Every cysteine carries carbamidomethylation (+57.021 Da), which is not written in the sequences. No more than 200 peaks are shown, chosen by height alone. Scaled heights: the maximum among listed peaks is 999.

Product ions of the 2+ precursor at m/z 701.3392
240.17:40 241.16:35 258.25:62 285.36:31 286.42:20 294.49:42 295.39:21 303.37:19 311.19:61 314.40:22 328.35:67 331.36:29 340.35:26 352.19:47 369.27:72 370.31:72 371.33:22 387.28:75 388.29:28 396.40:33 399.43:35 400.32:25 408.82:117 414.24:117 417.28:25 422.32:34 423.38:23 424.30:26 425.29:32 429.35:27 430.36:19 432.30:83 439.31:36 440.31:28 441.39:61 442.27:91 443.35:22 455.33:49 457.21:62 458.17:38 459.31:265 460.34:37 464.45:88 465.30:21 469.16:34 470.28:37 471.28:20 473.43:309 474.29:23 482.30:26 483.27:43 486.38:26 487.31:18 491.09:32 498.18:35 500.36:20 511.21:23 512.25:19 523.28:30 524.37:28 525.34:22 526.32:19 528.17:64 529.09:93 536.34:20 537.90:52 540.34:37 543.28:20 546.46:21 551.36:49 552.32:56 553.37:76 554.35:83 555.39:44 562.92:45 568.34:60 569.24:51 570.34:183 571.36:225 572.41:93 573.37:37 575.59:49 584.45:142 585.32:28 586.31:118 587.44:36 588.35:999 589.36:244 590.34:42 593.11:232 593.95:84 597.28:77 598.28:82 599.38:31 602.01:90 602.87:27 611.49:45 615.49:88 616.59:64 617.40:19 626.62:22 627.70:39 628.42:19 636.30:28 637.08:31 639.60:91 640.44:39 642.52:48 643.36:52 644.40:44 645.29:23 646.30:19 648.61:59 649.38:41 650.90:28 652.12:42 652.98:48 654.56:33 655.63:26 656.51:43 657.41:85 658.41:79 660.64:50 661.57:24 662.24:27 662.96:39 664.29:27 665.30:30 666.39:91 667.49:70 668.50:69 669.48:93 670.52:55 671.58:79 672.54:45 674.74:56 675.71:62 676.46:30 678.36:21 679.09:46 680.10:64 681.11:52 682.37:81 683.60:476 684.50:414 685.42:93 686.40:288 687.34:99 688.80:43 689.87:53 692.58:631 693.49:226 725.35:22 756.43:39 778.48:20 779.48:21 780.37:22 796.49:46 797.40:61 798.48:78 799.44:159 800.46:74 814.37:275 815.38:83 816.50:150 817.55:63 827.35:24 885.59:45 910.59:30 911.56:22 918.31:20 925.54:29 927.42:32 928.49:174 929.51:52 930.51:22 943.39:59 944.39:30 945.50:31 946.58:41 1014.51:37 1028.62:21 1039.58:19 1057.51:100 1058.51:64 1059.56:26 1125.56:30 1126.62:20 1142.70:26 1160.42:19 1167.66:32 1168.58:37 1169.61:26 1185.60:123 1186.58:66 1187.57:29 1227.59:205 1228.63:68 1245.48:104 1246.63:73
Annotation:
459.31,y3 +QRR
588.35,y4 +E
816.50,y6 +LD
408.82,y6^2
945.50,y7 +E
473.43,y7^2
602.01,y9^2 +QE
457.21,b4
586.31,b5 +E
814.37,b7 +LD
943.39,b8 +E
1227.59,b10 +QR
442.27,y3-17
570.34,y4-18
571.36,y4-17
798.48,y6-18
799.44,y6-17
928.49,y7-17
464.45,y7-18^2
1057.51,y8-17
1185.60,y9-17
311.19,b3-17
682.37,b6-17
797.40,b7-17
692.58,precursor-18^2
443.35,y3-17 iso1
460.34,y3 iso1
572.41,y4-17 iso1
587.44,b5 iso1
589.36,y4 iso1
800.46,y6-17 iso1
815.38,b7 iso1
817.55,y6 iso1
929.51,y7-17 iso1
944.39,b8 iso1
1058.51,y8-17 iso1
1186.58,y9-17 iso1
1228.63,b10 iso1
Possible peptides: {"AQQEELDEQRR": 0.99}
Chemical formula: C55H92N20O23
Error: -0.4 ppm
Backbone bonds with an ion: 6 of 10
Stretches of unproven order: A1-Q2, Q3-E4, L6-D7, Q9-R10

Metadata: The sample material stems from Magallana gigas. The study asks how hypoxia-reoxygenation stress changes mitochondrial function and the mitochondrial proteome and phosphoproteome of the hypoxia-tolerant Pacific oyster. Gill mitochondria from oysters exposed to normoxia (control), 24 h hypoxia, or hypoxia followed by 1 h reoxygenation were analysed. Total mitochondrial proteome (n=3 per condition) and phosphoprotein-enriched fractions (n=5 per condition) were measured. Experimental condition: material: gill mitochondria; extract: phosphoprotein-enriched mitochondrial proteins. The proteins were cleaved with trypsin. The fragment scans are low resolution (about ±0.5 m/z).